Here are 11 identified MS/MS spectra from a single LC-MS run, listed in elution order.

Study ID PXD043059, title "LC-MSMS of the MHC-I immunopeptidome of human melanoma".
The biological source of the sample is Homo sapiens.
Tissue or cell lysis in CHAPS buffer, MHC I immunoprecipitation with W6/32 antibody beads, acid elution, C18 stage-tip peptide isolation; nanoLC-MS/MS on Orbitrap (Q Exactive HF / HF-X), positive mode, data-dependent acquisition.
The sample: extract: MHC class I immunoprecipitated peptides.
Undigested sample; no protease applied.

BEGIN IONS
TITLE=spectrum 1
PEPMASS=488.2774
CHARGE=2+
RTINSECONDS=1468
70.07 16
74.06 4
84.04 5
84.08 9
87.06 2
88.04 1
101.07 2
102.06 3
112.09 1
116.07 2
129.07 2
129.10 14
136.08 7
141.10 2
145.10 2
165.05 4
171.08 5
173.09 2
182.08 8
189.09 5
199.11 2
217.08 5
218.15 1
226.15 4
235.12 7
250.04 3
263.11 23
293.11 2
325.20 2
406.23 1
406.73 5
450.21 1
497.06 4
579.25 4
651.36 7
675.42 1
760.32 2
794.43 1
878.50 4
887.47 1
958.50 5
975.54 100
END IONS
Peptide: APRPPRQGP [90%]
Mods: none; Formula: C42H70N16O11; Backbone bonds with an ion: 3 of 8; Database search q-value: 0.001; Order taken from the database: A1-R3, P4-Q7
Assignments: {"Imm-P": 70.07, "Imm-Q-NH3": 84.04, "Imm-Q": 101.07, "Imm-R-NH3": 112.09, "y(1)": 116.07, "a(2)": 141.10, "y(2)": 173.09, "b(3)": 325.20, "y(6)": 651.36}

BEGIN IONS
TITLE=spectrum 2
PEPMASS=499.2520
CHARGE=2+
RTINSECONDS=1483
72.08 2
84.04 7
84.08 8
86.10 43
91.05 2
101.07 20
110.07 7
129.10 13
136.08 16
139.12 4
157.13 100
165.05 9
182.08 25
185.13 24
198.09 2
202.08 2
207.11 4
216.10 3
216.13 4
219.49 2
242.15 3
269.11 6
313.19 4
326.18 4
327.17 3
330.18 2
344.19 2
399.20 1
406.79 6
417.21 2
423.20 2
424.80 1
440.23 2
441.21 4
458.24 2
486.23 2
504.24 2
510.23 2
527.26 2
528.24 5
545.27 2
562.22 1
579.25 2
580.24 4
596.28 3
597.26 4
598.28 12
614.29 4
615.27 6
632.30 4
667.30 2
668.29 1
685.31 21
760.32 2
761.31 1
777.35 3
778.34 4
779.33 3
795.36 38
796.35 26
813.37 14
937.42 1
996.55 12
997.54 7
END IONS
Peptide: AIQSKNSSY [99%]
Mods: none; Formula: C42H68N12O16; Backbone bonds with an ion: 5 of 8; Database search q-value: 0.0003; Order taken from the database: A1-I2, K5-S7
Assignments: {"Imm-Q-NH3": 84.04, "Imm-K-NH3": 84.08, "Imm-L/I": 86.10, "Imm-Q": 101.07, "Imm-Y": 136.08, "a(2)": 157.13, "y(1)": 182.08, "b(2)": 185.13, "int(QS-H2O)": 198.09, "int(NS)": 202.08, "int(QS)": 216.10, "int(SK)": 216.13, "int(IQ)": 242.15, "y(2)": 269.11, "b(3)": 313.19, "int(QSK-H2O)": 326.18, "int(SKN)": 330.18, "int(QSK)": 344.19, "int(SKNS)": 417.21, "int(QSKN)": 458.24, "y(5)": 598.28, "y(6)-H2O": 667.30, "y(6)-NH3": 668.29, "y(6)": 685.31, "y(7)-H2O": 795.36, "y(7)-NH3": 796.35, "y(7)": 813.37}

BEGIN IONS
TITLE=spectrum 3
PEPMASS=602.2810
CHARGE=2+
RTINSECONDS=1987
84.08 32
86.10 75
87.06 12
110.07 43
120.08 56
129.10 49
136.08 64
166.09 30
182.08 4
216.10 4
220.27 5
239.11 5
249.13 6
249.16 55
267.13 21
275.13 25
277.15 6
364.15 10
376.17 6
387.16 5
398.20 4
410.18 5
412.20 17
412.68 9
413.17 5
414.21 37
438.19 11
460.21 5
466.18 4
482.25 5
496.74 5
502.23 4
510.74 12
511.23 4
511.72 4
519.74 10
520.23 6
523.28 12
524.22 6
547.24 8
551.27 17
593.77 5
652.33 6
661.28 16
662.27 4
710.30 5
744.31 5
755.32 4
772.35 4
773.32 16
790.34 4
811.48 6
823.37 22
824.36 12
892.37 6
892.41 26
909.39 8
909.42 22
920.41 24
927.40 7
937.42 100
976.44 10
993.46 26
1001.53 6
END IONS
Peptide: IYHHTGNNTF [99%]
Mods: none; Formula: C54H74N16O16; Backbone bonds with an ion: 7 of 9; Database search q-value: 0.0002; Order taken from the database: I1-Y2, G6-N7
Assignments: {"Imm-L/I": 86.10, "Imm-N": 87.06, "Imm-H": 110.07, "Imm-F": 120.08, "Imm-Y": 136.08, "y(1)": 166.09, "int(NT)": 216.10, "int(HT)": 239.11, "y(2)-H2O": 249.13, "a(2)": 249.16, "y(2)": 267.13, "int(HH)": 275.13, "b(2)": 277.15, "y(3)-NH3": 364.15, "int(HHT)": 376.17, "y(7)-NH3^2": 387.16, "b(7)^2": 412.20, "b(3)": 414.21, "int(YHH)": 438.19, "b(8)-H2O^2": 460.21, "b(9)-H2O^2": 510.74, "b(9)-NH3^2": 511.23, "b(9)^2": 519.74, "b(4)": 551.27, "prec-NH3^2": 593.77, "b(5)": 652.33, "y(7)-NH3": 773.32, "y(7)": 790.34, "b(7)": 823.37, "y(8)-H2O": 909.39, "b(8)-NH3": 920.41, "y(8)": 927.40, "b(8)": 937.42}

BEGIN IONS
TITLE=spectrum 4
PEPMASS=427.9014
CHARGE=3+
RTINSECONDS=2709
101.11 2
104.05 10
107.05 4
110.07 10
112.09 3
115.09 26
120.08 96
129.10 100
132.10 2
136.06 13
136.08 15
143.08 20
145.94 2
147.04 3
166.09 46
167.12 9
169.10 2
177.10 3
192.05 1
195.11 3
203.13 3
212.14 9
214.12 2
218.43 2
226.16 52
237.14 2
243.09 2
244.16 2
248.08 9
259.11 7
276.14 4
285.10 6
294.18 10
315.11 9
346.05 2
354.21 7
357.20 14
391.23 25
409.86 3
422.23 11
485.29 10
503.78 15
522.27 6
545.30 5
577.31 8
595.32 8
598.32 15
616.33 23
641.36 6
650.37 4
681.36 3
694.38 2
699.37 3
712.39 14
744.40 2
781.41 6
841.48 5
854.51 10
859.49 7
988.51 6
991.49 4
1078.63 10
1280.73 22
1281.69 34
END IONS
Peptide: KM(ox)PKMKMPKF [99%]
Mods: oxidation on M2; Formula: C58H100N14O12S3; Backbone bonds with an ion: 8 of 9; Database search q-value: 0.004; Order taken from the database: P3-K4
Assignments: {"a(1)": 101.11, "Imm-M": 104.05, "Imm-F": 120.08, "y(1)": 166.09, "b(2)-CH4SO": 212.14, "b(2)-NH3": 259.11, "b(2)": 276.14, "y(2)": 294.18, "int(PKM)": 357.20, "y(3)": 391.23, "prec-NH3^3": 422.23, "int(PKMK)": 485.29, "y(8)^2": 503.78, "y(4)": 522.27, "y(9)-CH4SO^2": 545.30, "y(9)^2": 577.31, "int(PKMKM)": 616.33, "y(5)": 650.37, "y(6)": 781.41, "b(8)": 988.51, "prec": 1281.69}

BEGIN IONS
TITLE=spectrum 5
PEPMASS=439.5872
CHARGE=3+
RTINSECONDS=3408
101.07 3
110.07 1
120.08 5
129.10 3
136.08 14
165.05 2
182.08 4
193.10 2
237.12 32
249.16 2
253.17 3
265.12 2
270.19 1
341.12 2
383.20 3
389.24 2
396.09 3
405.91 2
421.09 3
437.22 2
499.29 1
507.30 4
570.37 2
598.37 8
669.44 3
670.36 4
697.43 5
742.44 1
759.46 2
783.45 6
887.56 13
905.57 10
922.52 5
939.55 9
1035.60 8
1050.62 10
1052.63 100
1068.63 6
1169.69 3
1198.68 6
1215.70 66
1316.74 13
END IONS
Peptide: TYIRLYGRKF [99%]
Mods: none; Formula: C63H97N17O14; Backbone bonds with an ion: 6 of 9; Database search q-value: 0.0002; Order taken from the database: G7-F10
Assignments: {"Imm-F": 120.08, "Imm-Y": 136.08, "a(2)": 237.12, "b(2)": 265.12, "int(IR)": 270.19, "y(9)^3": 405.91, "y(4)": 507.30, "y(5)": 670.36, "y(6)": 783.45, "y(7)-NH3": 922.52, "y(7)": 939.55, "y(8)-NH3": 1035.60, "y(8)": 1052.63, "y(9)-NH3": 1198.68, "y(9)": 1215.70, "prec": 1316.74}

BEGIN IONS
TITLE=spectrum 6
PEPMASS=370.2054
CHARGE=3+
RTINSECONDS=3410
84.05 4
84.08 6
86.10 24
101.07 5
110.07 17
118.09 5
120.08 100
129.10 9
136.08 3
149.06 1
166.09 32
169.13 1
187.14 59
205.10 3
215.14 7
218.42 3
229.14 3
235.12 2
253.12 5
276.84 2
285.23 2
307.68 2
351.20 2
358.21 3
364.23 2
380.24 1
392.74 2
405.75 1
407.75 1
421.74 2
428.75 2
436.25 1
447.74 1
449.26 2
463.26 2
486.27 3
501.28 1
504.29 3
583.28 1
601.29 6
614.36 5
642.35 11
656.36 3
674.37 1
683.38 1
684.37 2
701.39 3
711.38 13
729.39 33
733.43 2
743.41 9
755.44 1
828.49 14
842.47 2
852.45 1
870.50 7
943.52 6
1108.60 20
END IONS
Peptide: TLKDRELSF [99%]
Mods: none; Formula: C49H81N13O16; Backbone bonds with an ion: 4 of 8; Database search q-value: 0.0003; Order taken from the database: T1-L2, K3-R5, E6-L7
Assignments: {"Imm-E-H2O": 84.05, "Imm-K-NH3": 84.08, "Imm-L/I": 86.10, "Imm-F": 120.08, "y(1)": 166.09, "a(2)": 187.14, "b(2)": 215.14, "y(2)": 253.12, "b(5)^2": 307.68, "b(7)^2": 428.75, "y(7)^2": 447.74, "b(8)-H2O^2": 463.26, "int(RELS)": 486.27, "b(5)": 614.36, "b(8)": 943.52, "prec": 1108.60}

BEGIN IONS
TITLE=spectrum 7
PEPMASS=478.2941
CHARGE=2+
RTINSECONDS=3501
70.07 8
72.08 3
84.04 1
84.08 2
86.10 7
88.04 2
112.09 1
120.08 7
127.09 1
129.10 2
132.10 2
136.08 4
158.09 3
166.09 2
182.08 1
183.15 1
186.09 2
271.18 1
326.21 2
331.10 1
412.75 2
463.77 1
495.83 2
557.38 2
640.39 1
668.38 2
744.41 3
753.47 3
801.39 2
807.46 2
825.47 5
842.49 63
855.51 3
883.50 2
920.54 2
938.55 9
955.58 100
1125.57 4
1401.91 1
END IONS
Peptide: NAGRGLVRL [90%]
Mods: none; Formula: C40H74N16O11; Backbone bonds with an ion: 4 of 8; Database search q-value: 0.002; Order taken from the database: N1-A2, G3-R4, G5-V7
Assignments: {"Imm-V": 72.08, "Imm-L/I": 86.10, "Imm-R-NH3": 112.09, "y(1)": 132.10, "a(2)": 158.09, "b(2)": 186.09, "y(2)-NH3": 271.18, "b(8)^2": 412.75, "y(5)": 557.38, "a(7)": 640.39, "b(7)": 668.38, "y(7)-NH3": 753.47, "b(8)-NH3": 807.46, "prec": 955.58}

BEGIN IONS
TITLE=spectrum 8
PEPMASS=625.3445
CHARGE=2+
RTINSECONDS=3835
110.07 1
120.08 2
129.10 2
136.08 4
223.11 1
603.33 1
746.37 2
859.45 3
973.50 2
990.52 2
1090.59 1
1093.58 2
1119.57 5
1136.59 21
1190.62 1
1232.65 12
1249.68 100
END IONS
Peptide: RYTRWINQL [90%]
Mods: none; Formula: C57H88N18O14; Backbone bonds with an ion: 2 of 8; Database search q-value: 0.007; Order taken from the database: Y2-N7, Q8-L9
Assignments: {"Imm-Y": 136.08, "b(5)-NH3": 746.37, "b(6)-NH3": 859.45, "b(7)-NH3": 973.50, "b(7)": 990.52, "y(8)": 1093.58, "prec": 1249.68}

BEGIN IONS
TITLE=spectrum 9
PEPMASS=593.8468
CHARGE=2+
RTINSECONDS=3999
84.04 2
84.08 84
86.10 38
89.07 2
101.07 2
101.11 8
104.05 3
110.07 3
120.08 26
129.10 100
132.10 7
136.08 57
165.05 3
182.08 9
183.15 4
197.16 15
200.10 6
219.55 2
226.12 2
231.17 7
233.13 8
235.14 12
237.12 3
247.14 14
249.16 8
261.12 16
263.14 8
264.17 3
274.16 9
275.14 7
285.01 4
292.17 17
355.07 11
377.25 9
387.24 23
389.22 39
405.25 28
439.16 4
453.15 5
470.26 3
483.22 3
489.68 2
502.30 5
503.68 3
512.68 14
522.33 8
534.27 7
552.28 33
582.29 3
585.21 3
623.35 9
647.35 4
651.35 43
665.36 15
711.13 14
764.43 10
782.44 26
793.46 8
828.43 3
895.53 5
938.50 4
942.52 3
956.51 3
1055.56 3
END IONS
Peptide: KYIPYKYVI [99%]
Mods: none; Formula: C61H91N11O13; Backbone bonds with an ion: 7 of 8; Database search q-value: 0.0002; Order taken from the database: K1-Y2
Assignments: {"Imm-K-NH3": 84.08, "Imm-L/I": 86.10, "a(1)": 101.11, "y(1)": 132.10, "Imm-Y": 136.08, "y(2)": 231.17, "a(2)": 264.17, "b(2)-H2O": 274.16, "b(2)-NH3": 275.14, "b(2)": 292.17, "a(3)": 377.25, "b(3)-H2O": 387.24, "int(PYK)": 389.22, "b(3)": 405.25, "b(4)": 502.30, "y(4)": 522.33, "int(PYKY)": 552.28, "b(5)-H2O": 647.35, "int(PYKYV)": 651.35, "b(5)": 665.36, "y(6)": 782.44, "b(6)": 793.46, "y(7)": 895.53}

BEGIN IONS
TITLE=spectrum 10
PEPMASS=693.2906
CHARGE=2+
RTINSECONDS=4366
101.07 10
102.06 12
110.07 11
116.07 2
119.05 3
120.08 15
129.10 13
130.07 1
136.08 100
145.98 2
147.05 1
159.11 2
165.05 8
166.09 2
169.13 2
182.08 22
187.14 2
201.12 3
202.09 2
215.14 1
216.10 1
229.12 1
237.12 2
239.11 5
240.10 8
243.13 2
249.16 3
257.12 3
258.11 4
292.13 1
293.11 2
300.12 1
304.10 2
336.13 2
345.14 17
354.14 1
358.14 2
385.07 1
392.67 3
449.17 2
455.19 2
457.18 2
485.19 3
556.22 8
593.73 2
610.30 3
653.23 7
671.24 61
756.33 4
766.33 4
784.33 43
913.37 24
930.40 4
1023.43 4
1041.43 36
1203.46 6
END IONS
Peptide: HTDMADIEQYY [99%]
Mods: none; Formula: C60H84N14O22S; Backbone bonds with an ion: 9 of 10; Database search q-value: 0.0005; Order taken from the database: H1-T2
Assignments: {"Imm-Q": 101.07, "Imm-E": 102.06, "Imm-H": 110.07, "Imm-Y": 136.08, "y(1)": 182.08, "int(DI-CO)": 201.12, "int(IE-CO)": 215.14, "int(DI)": 229.12, "b(2)": 239.11, "int(EQ-H2O)": 240.10, "int(IE)": 243.13, "int(EQ)": 258.11, "int(QY)": 292.13, "b(6)^2": 336.13, "y(2)": 345.14, "b(3)": 354.14, "b(7)^2": 392.67, "y(3)-H2O": 455.19, "b(4)": 485.19, "b(5)": 556.22, "b(6)-H2O": 653.23, "b(6)": 671.24, "a(7)": 756.33, "b(7)-H2O": 766.33, "b(7)": 784.33, "b(8)": 913.37, "b(9)-H2O": 1023.43, "b(9)": 1041.43}

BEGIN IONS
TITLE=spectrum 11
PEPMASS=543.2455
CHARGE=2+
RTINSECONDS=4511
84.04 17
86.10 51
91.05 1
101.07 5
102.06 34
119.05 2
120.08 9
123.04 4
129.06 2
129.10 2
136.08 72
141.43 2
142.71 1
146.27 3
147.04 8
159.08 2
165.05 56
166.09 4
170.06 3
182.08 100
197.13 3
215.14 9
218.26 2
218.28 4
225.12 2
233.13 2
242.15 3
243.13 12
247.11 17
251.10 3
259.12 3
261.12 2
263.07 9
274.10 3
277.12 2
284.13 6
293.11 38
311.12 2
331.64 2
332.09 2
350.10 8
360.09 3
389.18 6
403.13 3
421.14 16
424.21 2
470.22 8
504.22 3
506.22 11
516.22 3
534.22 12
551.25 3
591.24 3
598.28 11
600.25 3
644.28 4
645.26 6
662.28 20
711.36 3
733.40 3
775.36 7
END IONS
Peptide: ASDM(ox)LQLEY [99%]
Mods: oxidation on M4; Formula: C46H72N10O18S; Backbone bonds with an ion: 7 of 8; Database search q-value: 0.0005; Order taken from the database: A1-S2
Assignments: {"Imm-E-H2O": 84.04, "Imm-L/I": 86.10, "Imm-Q": 101.07, "Imm-E": 102.06, "Imm-Y": 136.08, "b(2)": 159.08, "y(1)": 182.08, "int(LE-CO)": 215.14, "int(LE-H2O)": 225.12, "int(M(ox)L-CO)": 233.13, "int(LQ)": 242.15, "int(LE)": 243.13, "int(M(ox)L)": 261.12, "int(DM(ox))": 263.07, "b(3)": 274.10, "y(2)-H2O": 293.11, "y(2)": 311.12, "int(SDM(ox))": 350.10, "int(M(ox)LQ)": 389.18, "b(4)-H2O": 403.13, "b(4)": 421.14, "y(3)": 424.21, "b(5)-CH4SO": 470.22, "a(5)": 506.22, "b(5)-H2O": 516.22, "b(5)": 534.22, "b(6)-CH4SO": 598.28, "b(6)-H2O": 644.28, "b(6)-NH3": 645.26, "b(6)": 662.28, "b(7)-CH4SO": 711.36, "b(7)": 775.36}